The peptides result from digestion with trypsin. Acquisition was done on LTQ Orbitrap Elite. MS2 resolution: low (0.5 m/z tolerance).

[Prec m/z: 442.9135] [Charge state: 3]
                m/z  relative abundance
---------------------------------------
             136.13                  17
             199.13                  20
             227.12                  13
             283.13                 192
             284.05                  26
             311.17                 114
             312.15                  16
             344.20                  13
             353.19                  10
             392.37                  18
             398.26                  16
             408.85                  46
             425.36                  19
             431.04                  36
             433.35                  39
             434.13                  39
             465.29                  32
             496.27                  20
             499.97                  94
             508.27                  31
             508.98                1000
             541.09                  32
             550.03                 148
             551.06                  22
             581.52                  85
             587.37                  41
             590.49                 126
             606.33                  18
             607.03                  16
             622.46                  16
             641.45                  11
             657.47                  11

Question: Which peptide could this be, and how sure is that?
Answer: FYSLGHLSIQR[Label:13C(6)] - confident, 99%

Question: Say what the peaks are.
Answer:
283.13  a2
311.17  b2
408.85  y7^2
465.29  y8^2
499.97  y9-H2O^2
508.98  y9^2
581.52  y10-H2O^2
590.49  y10^2

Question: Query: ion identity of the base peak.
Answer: That peak, m/z 508.98, is y9^2: the last 9 residues (SLGHLSIQR), charge 2+.

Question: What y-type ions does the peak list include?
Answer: y7, y8, y9 and y10.

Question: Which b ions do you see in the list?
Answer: b2.

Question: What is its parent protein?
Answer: Vang-like protein 1 (VANGL1, Q8TAA9), residues 264 to 274.